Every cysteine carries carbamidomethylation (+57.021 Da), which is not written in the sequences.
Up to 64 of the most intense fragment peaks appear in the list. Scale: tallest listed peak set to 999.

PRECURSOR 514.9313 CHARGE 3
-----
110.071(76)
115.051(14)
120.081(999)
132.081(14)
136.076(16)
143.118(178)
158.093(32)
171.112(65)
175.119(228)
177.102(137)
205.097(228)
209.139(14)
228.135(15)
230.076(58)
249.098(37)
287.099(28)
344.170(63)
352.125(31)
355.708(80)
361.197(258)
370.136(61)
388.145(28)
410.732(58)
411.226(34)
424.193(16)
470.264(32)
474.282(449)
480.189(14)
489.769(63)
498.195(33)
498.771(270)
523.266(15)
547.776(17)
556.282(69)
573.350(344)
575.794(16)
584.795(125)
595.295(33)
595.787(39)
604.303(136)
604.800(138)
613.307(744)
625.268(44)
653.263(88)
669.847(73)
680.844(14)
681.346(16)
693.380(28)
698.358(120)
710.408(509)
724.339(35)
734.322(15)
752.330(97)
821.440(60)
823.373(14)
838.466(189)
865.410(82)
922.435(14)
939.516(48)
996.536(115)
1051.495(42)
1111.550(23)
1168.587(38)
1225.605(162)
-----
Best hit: FGIGGDGTQHVLWR
ID confidence: 99%
Chemical formula: C70H103N21O19
Calculated mass: 1541.7739 Da
Mass error: -1.2 ppm
Protein match: Platelet-activating factor acetylhydrolase IB subunit alpha1 (PAFAH1B3, Q15102)
Position in protein: 70-83
Species: Homo sapiens
Order not fixed by the main ion series: none
What each peak is:
ion	m/z
imm. H	110.071
int. GG	115.051
imm. F	120.081
int. GI-28	143.118
y1-17	158.093
int. GI	171.112
y1	175.119
a2	177.102
b2	205.097
int. GIG	228.135
int. GGD	230.076
int. GGDG	287.099
y2-17	344.170
y5^2	355.708
y2	361.197
y6-17^2	411.226
int. GTQH	424.193
y7^2	470.264
y3	474.282
y8-18^2	489.769
y8^2	498.771
y9-17^2	547.776
y9^2	556.282
y4	573.350
y10-18^2	575.794
y10^2	584.795
y11-18^2	604.303
y11-18^2 iso1	604.800
y11^2	613.307
y12^2	669.847
y5-17	693.380
y13^2	698.358
y5	710.408
y6-17	821.440
y6	838.466
y7	939.516
y8	996.536
b11-18	1051.495
y10	1168.587
y11	1225.605

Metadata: The sample derives from Homo sapiens. Dissociation method: HCD.